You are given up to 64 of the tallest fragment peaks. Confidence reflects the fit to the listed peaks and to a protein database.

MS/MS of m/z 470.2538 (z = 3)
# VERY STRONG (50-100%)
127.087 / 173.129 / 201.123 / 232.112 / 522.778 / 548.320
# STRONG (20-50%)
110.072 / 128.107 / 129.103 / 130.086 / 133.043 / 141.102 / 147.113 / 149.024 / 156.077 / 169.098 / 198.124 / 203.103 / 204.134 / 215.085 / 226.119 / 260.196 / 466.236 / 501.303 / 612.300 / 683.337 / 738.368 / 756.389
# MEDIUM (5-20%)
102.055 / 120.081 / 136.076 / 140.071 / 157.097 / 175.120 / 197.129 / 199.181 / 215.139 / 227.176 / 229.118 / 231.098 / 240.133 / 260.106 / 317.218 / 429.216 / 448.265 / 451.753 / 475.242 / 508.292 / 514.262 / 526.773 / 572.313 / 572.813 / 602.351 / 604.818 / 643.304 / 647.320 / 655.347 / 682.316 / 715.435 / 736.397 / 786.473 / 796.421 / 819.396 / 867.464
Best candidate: VTGVANALAHRYH
Confidence: 99%
Other contenders: none
Modified residues: none | Molecular formula: C62H97N21O17 | Theoretical neutral mass: 1407.7371 Da | Share of listed intensity explained: 21% | Bond coverage: 9 of 12 | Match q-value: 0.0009 | From protein: Hemoglobin fetal subunit beta (P02081) | Protein's organism: Bos taurus | Measured neutral mass: 1407.740 Da | Residues whose order the peaks leave open: G3-V4, A5-N6, R11-Y12
Peak identities: imm H at 110.072; imm Y at 136.076; y1 at 156.077; a2 at 173.129; b2 at 201.123; b3-H2O at 240.133; y3 at 475.242; y9(2+) at 526.773; y11(2+) at 604.818; y4 at 612.300; y12(2+) at 655.347; y5 at 683.337; y6 at 796.421; y7 at 867.464

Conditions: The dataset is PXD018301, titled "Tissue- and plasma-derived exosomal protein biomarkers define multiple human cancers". Species in the dataset: Homo sapiens and Mus musculus. Digestion: trypsin. Fragmentation technique: HCD.